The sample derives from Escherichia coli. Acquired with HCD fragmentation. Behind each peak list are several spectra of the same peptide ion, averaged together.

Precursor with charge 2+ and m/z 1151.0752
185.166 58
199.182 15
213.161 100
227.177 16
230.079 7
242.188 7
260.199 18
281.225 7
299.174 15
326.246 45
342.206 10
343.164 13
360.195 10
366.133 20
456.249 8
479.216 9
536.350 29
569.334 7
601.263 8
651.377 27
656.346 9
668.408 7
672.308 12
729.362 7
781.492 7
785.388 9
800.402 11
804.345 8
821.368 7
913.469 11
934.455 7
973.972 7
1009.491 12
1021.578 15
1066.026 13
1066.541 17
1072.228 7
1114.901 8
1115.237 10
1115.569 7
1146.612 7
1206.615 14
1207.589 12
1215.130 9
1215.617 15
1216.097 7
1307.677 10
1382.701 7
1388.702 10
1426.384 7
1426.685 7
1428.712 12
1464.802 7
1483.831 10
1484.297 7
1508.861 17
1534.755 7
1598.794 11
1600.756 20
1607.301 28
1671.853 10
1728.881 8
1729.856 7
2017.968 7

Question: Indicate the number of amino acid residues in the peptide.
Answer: Residues: 20.

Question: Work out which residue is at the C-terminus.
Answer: Lysine, symbol K.

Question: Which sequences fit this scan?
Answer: GIIASMKGDYEDRVDDYIIK, probability 99%

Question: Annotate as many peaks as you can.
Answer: 242.188 (y2-H2O), 260.199 (y2), 536.350 (y4), 651.377 (y5), 973.972 (y16(2+)), 1009.491 (y17(2+)), 1021.578 (y8), 1066.026 (y18(2+)), 1066.541 (y18(2+) 13C), 1428.712 (y11), 1600.756 (y13), 2017.968 (y17)

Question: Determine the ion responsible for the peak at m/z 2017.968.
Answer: m/z 2017.968, ion y17, the last 17 residues (ASMKGDYEDRVDDYIIK), charge 1+.

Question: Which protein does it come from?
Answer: Pole-localizer protein TmaR (tmaR, P0A8M6), residues 63 to 82.

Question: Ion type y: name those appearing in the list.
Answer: y2, y4, y5, y8, y11, y13, y16, y17 and y18.